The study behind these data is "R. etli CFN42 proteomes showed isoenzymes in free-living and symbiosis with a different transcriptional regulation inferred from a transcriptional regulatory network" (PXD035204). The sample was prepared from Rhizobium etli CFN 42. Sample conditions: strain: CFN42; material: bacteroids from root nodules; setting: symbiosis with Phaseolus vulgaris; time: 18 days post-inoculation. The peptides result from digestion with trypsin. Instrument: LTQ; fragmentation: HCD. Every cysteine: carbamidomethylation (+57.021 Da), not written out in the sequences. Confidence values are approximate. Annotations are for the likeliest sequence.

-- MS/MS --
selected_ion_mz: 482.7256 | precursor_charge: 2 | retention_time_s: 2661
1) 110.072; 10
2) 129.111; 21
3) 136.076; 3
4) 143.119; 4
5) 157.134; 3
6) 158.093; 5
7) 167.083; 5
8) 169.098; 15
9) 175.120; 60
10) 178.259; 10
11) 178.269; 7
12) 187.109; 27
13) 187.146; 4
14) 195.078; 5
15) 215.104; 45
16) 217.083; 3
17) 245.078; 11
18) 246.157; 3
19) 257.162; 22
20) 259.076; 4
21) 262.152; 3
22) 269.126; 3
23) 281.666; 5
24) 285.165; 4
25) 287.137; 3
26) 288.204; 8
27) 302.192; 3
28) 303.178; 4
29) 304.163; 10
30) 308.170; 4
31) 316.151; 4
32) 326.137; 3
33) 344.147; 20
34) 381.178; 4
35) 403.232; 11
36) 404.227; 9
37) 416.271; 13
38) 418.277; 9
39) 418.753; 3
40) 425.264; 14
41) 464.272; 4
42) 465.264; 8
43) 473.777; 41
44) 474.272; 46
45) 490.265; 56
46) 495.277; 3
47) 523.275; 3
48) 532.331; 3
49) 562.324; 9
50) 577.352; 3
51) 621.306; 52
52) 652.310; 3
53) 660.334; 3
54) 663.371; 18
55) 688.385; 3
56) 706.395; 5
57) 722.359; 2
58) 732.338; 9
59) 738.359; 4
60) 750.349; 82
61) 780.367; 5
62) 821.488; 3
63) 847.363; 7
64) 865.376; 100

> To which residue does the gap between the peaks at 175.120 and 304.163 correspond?
The residue mass of glutamate (E) is 129.043, which matches the gap of 129.043.

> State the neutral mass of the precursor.
Result 963.437 Da; calc: (m/z − 1.00728) × 2.

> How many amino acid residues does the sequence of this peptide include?
Residues: 8.

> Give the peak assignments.
175.12 is y1, 304.16 is y2, 403.23 is y3, 490.27 is y4, 621.31 is y5, 750.35 is y6, 865.38 is y7, 215.10 is b2, 344.15 is b3, 158.09 is y1-NH3, 287.14 is y2-NH3, 732.34 is y6-H2O, 847.36 is y7-H2O, 326.14 is b3-H2O, 187.11 is a2, 316.15 is a3, 217.08 is internal DE-CO, 245.08 is internal DE

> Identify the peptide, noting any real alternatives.
VDEMSVER
Certainty: firm

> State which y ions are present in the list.
y1, y2, y3, y4, y5, y6 and y7.